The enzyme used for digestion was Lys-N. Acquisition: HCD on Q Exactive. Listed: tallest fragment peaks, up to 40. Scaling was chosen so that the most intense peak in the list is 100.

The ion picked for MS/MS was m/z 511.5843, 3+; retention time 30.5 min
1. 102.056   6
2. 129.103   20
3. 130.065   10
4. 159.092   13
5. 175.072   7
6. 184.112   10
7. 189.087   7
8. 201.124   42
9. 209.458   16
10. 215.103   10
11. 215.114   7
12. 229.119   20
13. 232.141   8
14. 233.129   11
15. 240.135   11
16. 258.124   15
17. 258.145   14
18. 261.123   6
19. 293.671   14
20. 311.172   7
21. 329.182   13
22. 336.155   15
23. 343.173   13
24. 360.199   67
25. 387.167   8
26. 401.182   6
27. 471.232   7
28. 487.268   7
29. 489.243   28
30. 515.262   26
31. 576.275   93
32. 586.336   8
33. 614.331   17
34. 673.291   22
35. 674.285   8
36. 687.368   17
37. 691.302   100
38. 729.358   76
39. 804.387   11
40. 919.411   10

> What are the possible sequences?
KEAWVDIDSEQRG
Estimated confidence: very high

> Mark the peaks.
232.14  y(2) +RG
360.20  y(3) +Q
489.24  y(4) +E
576.28  y(5) +S
691.30  y(6) +D
804.39  y(7) +I
919.41  y(8) +D
258.15  b(2) +KE
329.18  b(3) +A
515.26  b(4) +W
614.33  b(5) +V
729.36  b(6) +D
215.11  y(2)-NH3
343.17  y(3)-NH3
471.23  y(4)-H2O
673.29  y(6)-H2O
240.14  b(2)-H2O
311.17  b(3)-H2O
487.27  a(4)
586.34  a(5)
201.12  internal DI-CO
215.10  internal VD
229.12  internal DI
258.12  internal AW
387.17  internal EAW
401.18  internal WVD
102.06  immonium E
159.09  immonium W

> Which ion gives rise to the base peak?
Ion: y(6). m/z: 691.302. Corresponds to the last 6 residues (DSEQRG), charge 1+.